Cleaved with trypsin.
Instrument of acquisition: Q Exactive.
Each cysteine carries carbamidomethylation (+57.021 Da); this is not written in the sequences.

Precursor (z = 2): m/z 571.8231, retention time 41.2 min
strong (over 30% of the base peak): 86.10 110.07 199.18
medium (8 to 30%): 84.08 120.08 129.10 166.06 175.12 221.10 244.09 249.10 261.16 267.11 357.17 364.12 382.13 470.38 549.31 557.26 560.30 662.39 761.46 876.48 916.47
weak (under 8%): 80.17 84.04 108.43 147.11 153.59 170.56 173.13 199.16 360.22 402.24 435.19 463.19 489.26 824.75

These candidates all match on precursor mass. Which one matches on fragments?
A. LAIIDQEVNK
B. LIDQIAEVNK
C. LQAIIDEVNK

Answer: B
A count of matched b and y ions gives 4 for A, 6 for B and 4 for C.

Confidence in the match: very strong, 99%
Fragment annotation: 86.10 = L/I immonium; 199.18 = a2; 261.16 = y2; 129.10 = y1-H2O; 916.47 = y8; 357.17 = int. IDQ; 560.30 = y5; 84.08 = K-NH3 immonium; 147.11 = y1; 360.22 = y3; 489.26 = y4; 84.04 = E-H2O immonium
Likely also present: EHDVLFLNR [z=2] - 175.12 = y1; 267.11 = b2; 382.13 = b3; 402.24 = y3; 549.31 = y4; 662.39 = y5; 761.46 = y6